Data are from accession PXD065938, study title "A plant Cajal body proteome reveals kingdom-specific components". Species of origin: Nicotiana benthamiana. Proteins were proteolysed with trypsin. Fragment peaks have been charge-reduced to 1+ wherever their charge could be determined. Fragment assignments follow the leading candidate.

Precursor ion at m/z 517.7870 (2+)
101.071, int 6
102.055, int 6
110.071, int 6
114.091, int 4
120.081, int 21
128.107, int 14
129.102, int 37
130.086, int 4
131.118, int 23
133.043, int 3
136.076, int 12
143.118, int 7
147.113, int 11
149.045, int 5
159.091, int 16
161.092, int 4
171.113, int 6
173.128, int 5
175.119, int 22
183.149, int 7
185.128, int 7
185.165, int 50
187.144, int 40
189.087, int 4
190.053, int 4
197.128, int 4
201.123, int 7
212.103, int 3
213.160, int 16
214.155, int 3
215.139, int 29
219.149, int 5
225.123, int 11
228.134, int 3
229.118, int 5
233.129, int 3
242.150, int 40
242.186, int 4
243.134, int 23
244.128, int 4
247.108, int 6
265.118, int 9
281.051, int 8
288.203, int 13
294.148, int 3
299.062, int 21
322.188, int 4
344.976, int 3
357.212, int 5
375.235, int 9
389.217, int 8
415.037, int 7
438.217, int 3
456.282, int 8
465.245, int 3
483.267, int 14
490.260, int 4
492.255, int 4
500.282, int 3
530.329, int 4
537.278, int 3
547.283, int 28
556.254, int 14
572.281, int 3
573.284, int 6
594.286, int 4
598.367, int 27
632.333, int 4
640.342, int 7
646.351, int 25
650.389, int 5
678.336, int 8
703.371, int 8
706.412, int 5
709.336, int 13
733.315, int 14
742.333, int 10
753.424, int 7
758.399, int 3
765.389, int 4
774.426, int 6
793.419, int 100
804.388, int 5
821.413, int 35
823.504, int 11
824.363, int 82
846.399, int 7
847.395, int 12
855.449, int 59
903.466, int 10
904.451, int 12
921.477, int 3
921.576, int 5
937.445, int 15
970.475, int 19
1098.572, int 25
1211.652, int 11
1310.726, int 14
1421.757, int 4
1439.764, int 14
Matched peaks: 175.119 y1 +R | 288.203 y2 +L | 375.235 y3 +S | 490.260 y4 +D | 547.283 y5 +G | 646.351 y6 +V | 793.419 y7 +F | 921.477 y8 +Q | 242.150 b2 +LQ | 389.217 b3 +F | 903.466 y8-H2O | 904.451 y8-NH3 | 225.123 b2-NH3 | 214.155 a2 | 101.071 Imm-Q | 120.081 Imm-F
Top candidate: LQFVGDSLR (confident)
Molecular formula: C46H75N13O14
Calculated mass: 1033.5556 Da
Precursor error: +3.7 ppm
Matched intensity: 25%
Bonds covered: 8 of 8
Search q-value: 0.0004
Order taken from the database: none